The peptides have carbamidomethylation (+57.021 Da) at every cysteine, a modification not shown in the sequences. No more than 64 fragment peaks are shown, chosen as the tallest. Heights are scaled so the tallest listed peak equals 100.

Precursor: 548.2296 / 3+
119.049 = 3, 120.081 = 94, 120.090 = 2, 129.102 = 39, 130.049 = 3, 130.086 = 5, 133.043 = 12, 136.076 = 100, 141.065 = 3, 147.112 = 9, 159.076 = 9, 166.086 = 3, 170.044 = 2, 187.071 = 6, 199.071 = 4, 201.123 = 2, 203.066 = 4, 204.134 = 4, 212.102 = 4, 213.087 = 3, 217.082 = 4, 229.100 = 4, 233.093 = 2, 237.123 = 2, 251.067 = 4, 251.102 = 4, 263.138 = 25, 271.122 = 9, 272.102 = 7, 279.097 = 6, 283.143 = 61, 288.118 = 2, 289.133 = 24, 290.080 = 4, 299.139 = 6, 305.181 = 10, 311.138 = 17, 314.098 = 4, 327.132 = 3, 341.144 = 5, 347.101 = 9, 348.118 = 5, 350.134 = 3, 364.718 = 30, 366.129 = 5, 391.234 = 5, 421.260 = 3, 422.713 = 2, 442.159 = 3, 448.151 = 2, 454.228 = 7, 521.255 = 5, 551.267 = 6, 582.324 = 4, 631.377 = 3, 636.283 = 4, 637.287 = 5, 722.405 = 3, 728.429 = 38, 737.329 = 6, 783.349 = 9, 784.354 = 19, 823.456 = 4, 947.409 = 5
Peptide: FYYDSETGECKPF - 85%; else anything else - 15%
Modifications: only the fixed ones
Elemental formula: C75H99N15O25S
Bonds covered: 6 of 12
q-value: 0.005
Measured neutral mass: 1641.667 Da
Order taken from the database: F1-Y2, Y3-T7, G8-E9
Peak labels: [(136.076, "imm. Y"), (120.081, "imm. F"), (283.143, "a2"), (263.138, "y2"), (289.133, "CK internal"), (311.138, "b2"), (133.043, "imm. C(cam)"), (159.076, "TG internal"), (347.101, "GEC internal"), (551.267, "y4"), (737.329, "y6"), (187.071, "GE internal"), (279.097, "YD internal"), (299.139, "YY-CO internal"), (366.129, "YDS internal"), (348.118, "YDS-H2O internal"), (391.234, "y3"), (251.102, "YD-CO internal"), (290.080, "EC internal"), (217.082, "SE internal"), (199.071, "SE-H2O internal"), (203.066, "DS internal"), (327.132, "YY internal"), (141.065, "TG-H2O internal"), (166.086, "y1"), (442.159, "YYD internal"), (448.151, "TGEC internal"), (288.118, "ETG internal")]

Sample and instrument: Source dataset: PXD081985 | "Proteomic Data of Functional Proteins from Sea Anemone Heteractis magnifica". Tissue lysed in urea buffer with protease inhibitors, 10 kDa ultrafiltration, TCEP reduction, iodoacetamide alkylation, acetone precipitation, trypsin digestion, C18 desalting; Easy-nanoLC 1200 with Q Exactive Plus, positive mode, HCD data-dependent acquisition. Sample conditions: organism: Heteractis magnifica; material: tentacle tissue. The peptides result from digestion with trypsin. Acquired with HCD fragmentation.